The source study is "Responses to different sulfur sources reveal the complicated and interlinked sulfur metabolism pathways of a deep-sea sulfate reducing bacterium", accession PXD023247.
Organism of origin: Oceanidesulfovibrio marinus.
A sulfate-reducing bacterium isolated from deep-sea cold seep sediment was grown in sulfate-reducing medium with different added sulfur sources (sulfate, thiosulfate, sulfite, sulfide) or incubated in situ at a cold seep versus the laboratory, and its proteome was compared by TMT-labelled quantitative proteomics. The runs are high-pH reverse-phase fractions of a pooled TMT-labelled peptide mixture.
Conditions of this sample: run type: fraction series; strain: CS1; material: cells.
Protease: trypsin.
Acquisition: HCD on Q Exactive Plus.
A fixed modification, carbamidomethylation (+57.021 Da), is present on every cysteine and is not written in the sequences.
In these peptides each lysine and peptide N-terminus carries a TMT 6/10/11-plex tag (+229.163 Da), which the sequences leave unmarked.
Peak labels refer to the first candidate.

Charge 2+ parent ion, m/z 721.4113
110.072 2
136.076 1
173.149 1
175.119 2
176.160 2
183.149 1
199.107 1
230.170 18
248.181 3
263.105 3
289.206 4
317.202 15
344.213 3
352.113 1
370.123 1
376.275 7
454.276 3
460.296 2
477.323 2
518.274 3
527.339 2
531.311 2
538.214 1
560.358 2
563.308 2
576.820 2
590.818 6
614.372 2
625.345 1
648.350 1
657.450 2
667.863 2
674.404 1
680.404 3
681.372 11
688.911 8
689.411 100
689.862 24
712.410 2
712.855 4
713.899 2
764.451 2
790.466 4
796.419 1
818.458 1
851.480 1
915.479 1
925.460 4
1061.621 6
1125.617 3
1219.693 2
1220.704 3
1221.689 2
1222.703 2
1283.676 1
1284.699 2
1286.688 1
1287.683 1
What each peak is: y1+ +K at 376.275 | y2+ +T at 477.323 | y6+ at 915.479 | y8+ +PL at 1125.617 | y8++ at 563.308 | b1+ +S at 317.202 | b3+ +PL at 527.339 | b4+ +S at 614.372 | b6+ +GF at 818.458 | y2-NH3+ at 460.296 | y3-CH4SO+ at 560.358 | y5-CH4SO+ at 764.451 | y6-CH4SO+ at 851.480 | y8-CH4SO+ at 1061.621 | y8-CH4SO++ at 531.311 | a1+ at 289.206 | a6+ at 790.466 | prec-CH4SO++ at 689.411 | prec-H2O++ at 712.410 | whole tag at 230.170
Ranked matches:
1. SPLSGFM(+15.99)TK [80%]
Observed mass: 1440.808 Da